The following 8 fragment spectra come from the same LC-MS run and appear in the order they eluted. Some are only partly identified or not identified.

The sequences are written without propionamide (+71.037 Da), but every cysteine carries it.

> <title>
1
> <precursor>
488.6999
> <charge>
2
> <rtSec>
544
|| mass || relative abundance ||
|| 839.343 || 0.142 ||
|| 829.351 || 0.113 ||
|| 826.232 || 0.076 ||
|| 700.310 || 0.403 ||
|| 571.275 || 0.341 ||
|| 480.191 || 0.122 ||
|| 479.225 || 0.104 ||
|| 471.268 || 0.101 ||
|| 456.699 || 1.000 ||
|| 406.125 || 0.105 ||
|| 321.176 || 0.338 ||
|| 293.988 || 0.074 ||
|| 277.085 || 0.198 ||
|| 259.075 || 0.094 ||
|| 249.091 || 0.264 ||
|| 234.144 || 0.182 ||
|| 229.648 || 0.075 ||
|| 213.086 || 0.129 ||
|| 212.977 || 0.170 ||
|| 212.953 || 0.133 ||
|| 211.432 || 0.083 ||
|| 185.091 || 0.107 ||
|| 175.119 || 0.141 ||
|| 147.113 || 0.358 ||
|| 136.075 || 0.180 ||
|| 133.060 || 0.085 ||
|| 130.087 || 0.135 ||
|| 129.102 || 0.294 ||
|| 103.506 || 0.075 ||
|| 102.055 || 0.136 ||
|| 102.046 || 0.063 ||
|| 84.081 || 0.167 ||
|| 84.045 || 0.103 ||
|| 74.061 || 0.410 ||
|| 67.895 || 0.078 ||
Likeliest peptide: M[Oxidation]EESYSSK
Probability: 0.99
Interpreted peaks: 456.699 is p-CH4SO++, 700.310 is y6, 147.113 is y1, 571.275 is y5, 321.176 is y3, 129.102 is y1-H2O, 249.091 is a2, 277.085 is b2, 234.144 is y2, 136.075 is Y immonium, 84.081 is K-NH3 immonium, 102.055 is E immonium, 130.087 is y1-NH3, 213.086 is b2-CH4SO, 480.191 is p-NH3++, 829.351 is y7, 406.125 is b3, 84.045 is E-H2O immonium, 259.075 is b2-H2O

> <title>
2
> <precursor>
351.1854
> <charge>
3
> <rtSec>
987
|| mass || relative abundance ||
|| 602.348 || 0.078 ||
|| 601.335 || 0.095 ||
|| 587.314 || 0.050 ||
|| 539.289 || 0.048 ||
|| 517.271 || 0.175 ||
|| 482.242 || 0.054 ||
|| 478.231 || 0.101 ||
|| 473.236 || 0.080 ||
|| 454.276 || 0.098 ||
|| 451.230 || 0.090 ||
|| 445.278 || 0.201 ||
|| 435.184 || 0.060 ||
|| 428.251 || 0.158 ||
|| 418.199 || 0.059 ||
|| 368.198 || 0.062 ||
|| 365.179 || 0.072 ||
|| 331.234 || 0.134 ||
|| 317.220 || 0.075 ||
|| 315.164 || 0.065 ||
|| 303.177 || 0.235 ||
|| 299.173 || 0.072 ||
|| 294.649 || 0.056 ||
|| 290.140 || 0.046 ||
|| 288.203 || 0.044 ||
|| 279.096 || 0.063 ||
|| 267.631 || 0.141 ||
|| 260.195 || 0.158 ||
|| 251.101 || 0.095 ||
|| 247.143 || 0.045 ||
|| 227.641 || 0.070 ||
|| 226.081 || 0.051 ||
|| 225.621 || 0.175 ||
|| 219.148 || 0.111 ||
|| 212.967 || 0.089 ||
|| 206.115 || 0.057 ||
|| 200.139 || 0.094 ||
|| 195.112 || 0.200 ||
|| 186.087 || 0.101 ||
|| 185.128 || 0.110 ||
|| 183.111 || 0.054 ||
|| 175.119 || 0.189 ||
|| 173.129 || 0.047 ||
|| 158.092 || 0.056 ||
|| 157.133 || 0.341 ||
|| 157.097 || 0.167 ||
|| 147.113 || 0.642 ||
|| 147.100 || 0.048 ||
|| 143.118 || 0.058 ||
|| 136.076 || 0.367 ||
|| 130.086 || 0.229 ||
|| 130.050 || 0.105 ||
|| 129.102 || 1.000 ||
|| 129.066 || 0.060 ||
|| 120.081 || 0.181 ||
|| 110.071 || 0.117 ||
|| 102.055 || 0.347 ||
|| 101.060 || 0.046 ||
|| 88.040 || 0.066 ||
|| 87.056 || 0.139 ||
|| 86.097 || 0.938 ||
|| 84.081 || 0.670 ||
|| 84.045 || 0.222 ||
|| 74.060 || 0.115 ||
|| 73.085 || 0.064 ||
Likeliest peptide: AKDYENAIK
Probability: 0.99
Interpreted peaks: 129.102 is y1-H2O, 86.097 is L/I immonium, 84.081 is K-NH3 immonium, 147.113 is y1, 136.076 is Y immonium, 102.055 is E immonium, 130.086 is y1-NH3, 84.045 is E-H2O immonium, 445.278 is y4, 428.251 is y4-NH3, 260.195 is y2, 87.056 is N immonium, 331.234 is y3, 74.060 is y1++, 478.231 is b4, 200.139 is b2, 299.173 is int NAI, 88.040 is D immonium, 315.164 is b3, 418.199 is y7-NH3++, 482.242 is y8-NH3++, 183.111 is b2-NH3

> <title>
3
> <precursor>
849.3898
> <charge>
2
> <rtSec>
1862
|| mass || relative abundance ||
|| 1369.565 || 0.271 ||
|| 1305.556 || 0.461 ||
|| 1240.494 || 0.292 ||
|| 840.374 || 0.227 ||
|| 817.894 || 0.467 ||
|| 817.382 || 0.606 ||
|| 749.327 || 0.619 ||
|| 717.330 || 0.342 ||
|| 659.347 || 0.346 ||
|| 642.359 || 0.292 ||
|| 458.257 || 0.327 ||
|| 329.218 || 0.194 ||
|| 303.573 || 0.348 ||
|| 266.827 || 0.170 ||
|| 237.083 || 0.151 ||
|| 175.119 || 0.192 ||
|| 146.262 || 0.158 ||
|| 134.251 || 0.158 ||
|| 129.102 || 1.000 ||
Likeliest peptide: SLKEGDM[Oxidation]MMGEQVAR
Probability: 0.35
Not ruled out: SLKEGDMM[Oxidation]MGEQVAR (confidence 0.30); SLKEGDMMM[Oxidation]GEQVAR (confidence 0.20)
The site of the modification is ambiguous.
Interpreted peaks for the first candidate: 749.327 is y13++, 817.382 is p-CH4SO++, 1305.556 is y12-CH4SO, 659.347 is y6, 717.330 is y13-CH4SO++, 458.257 is b4, 1369.565 is y12, 840.374 is p-H2O++, 329.218 is b3, 175.119 is y1

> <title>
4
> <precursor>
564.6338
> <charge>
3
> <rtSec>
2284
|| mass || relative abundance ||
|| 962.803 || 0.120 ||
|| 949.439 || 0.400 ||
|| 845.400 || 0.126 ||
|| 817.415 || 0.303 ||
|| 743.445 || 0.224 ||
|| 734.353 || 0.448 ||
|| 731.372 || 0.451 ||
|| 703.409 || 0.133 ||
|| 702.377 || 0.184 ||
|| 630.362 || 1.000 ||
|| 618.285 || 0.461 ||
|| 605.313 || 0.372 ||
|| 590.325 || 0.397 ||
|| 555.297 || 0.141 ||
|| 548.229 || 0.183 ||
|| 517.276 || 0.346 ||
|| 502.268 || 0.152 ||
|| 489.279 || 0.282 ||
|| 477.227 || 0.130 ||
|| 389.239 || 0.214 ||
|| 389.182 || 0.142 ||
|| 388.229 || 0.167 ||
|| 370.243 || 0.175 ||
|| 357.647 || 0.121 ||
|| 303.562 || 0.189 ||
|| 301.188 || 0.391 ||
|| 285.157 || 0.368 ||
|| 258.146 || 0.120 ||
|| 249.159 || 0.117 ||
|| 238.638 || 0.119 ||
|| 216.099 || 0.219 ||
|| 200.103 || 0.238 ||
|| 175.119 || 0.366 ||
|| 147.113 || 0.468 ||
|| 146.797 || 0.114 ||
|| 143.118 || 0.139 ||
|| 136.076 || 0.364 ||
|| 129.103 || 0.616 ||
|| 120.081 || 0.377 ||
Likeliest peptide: KPYQLISQESEIEK
Probability: 0.99
Interpreted peaks: 630.362 is b5, 129.103 is y1-H2O, 147.113 is y1, 734.353 is y6, 949.439 is y8, 605.313 is y5, 136.076 is Y immonium, 517.276 is b4, 489.279 is a4, 743.445 is b6, 389.239 is y3, 702.377 is int PYQLIS, 502.268 is int PYQL, 389.182 is int PYQ, 258.146 is y2-H2O

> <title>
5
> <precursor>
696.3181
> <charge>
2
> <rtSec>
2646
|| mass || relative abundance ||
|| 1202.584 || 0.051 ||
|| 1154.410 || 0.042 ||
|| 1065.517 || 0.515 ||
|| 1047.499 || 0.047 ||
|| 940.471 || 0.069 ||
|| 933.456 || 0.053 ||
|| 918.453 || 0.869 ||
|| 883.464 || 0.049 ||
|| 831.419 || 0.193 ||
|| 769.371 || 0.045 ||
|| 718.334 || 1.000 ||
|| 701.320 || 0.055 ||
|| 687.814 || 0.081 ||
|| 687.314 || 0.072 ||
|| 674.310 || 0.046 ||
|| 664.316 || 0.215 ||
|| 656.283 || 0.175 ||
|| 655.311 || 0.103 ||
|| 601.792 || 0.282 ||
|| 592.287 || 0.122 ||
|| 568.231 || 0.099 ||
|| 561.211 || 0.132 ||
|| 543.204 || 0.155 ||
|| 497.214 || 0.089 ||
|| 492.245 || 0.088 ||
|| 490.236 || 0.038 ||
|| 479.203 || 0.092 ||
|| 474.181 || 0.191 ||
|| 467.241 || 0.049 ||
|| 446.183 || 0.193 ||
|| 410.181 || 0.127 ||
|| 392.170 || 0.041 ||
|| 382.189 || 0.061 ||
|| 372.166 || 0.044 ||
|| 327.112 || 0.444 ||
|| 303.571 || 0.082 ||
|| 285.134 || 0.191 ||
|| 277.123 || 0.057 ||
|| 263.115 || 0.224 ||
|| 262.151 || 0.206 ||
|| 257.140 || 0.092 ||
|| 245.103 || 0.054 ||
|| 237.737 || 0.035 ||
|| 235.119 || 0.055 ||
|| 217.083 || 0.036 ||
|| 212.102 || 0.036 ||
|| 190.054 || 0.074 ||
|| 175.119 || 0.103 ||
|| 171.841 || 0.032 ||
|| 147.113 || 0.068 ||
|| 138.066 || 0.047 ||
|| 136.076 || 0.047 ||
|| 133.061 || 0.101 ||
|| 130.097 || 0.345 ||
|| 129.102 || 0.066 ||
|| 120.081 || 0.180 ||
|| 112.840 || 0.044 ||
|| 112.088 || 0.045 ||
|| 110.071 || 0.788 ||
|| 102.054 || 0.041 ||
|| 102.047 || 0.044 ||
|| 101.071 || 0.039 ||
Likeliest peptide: [Acetyl]-M[Oxidation]HFSIPETESR
Probability: 0.99
Interpreted peaks: 718.334 is y6, 918.453 is y8, 110.071 is H immonium, 1065.517 is y9, 327.112 is b2, 601.792 is y10++, 263.115 is b2-CH4SO, 664.316 is p-CH4SO++, 262.151 is y2, 831.419 is y7, 446.183 is a3, 474.181 is b3, 285.134 is int HF, 120.081 is F immonium, 656.283 is b5-H2O, 543.204 is b4-H2O, 561.211 is b4, 410.181 is b3-CH4SO, 175.119 is y1, 257.140 is int HF-CO, 497.214 is b4-CH4SO, 492.245 is y4, 687.814 is p-H2O++ isotope, 190.054 is b1, 687.314 is p-H2O++, 1202.584 is y10, 1047.499 is y9-H2O, 112.088 is R-NH3 immonium, 372.166 is int HFS, 102.054 is E immonium, 217.083 is int ES

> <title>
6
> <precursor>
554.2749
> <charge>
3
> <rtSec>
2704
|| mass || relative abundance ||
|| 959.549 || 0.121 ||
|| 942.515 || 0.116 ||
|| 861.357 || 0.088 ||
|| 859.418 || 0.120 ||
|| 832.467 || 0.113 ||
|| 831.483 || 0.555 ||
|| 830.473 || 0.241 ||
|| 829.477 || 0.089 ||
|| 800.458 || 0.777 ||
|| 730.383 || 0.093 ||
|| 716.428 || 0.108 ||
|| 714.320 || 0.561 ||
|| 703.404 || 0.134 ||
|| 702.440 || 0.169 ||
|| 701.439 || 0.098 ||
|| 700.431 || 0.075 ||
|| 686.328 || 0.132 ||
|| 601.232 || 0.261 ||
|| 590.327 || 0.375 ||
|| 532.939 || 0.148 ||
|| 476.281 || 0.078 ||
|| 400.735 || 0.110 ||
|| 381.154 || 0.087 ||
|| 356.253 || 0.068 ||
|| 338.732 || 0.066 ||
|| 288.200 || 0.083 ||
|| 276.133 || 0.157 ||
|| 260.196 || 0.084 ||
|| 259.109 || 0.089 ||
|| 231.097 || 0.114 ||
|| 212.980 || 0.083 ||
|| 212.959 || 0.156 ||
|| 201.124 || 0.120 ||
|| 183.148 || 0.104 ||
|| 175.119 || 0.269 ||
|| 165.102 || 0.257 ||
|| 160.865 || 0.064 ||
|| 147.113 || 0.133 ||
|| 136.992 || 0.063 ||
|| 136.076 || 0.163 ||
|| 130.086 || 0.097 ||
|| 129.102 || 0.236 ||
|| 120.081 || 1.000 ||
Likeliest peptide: HENYGLM[Oxidation]PLNSTLR
Probability: 0.99
Interpreted peaks: 800.458 is y7, 714.320 is b6, 590.327 is y5, 175.119 is y1, 601.232 is b5, 136.076 is Y immonium, 532.939 is p-CH4SO+++, 703.404 is y6, 686.328 is a6, 400.735 is y7++, 861.357 is b7, 381.154 is b3, 288.200 is y2, 476.281 is y4

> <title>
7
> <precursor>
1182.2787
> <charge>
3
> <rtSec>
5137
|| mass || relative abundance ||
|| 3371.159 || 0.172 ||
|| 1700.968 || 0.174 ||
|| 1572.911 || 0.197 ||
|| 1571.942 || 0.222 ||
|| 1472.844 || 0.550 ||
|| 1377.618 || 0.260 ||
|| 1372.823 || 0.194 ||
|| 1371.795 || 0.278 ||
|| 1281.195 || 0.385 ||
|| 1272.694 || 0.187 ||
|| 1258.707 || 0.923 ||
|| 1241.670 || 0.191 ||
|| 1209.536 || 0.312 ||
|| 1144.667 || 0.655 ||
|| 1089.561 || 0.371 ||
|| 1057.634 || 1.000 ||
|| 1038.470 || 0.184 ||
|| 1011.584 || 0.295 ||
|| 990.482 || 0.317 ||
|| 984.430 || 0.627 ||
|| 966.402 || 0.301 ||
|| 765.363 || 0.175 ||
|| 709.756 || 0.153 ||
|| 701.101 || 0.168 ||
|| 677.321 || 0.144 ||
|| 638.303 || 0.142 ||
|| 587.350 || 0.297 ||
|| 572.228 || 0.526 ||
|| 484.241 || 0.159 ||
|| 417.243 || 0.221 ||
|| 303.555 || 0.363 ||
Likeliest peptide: ADGEQAPESVPQPAGPEALEVTLNSPFLLAVLER
Probability: 0.90
Interpreted peaks: 1057.634 is y9, 1258.707 is y11, 1144.667 is y10, 984.430 is b10, 1472.844 is y13, 572.228 is b6, 1281.195 is y24++, 1209.536 is b12, 966.402 is b10-H2O, 587.350 is y5, 1371.795 is y12, 1377.618 is b14, 417.243 is y3, 1241.670 is y11-NH3, 1272.694 is y24-NH3++, 1700.968 is y15

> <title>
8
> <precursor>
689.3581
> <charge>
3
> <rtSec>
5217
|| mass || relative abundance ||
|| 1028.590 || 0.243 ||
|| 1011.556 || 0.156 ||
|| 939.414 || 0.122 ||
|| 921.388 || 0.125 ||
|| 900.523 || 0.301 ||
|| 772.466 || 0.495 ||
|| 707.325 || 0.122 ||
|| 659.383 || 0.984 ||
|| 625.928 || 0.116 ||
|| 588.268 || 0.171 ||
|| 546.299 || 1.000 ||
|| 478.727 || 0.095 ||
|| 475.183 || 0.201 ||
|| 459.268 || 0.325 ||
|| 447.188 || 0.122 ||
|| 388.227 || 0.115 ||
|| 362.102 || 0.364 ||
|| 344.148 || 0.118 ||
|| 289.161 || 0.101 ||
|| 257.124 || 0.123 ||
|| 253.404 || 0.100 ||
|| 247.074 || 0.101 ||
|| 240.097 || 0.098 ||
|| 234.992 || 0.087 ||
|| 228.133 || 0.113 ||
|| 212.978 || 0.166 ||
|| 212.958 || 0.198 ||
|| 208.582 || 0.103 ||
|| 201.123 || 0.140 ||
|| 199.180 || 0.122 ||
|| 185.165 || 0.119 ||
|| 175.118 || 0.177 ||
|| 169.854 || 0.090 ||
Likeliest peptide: MDDLLTSYVQQLISAVNR
Probability: 0.99
Interpreted peaks: 546.299 is y5, 659.383 is y6, 772.466 is y7, 362.102 is b3, 459.268 is y4, 900.523 is y8, 1028.590 is y9, 475.183 is b4, 175.118 is y1, 588.268 is b5, 1011.556 is y9-NH3, 201.123 is int IS, 921.388 is b8-H2O, 257.124 is int QQ, 447.188 is a4, 939.414 is b8, 388.227 is y3, 228.133 is int VQ, 247.074 is b2, 289.161 is y2

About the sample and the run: The sample under study is from Bos taurus. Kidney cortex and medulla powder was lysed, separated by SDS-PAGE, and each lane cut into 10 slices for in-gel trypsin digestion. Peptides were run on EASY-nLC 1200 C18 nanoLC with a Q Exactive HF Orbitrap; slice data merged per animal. Sample details: strain: German Holstein; material: kidney cortex and medulla; medium: total mixed ration, 15% crude protein. Protein cleavage by trypsin. The mass spectrometer was Q Exactive HF.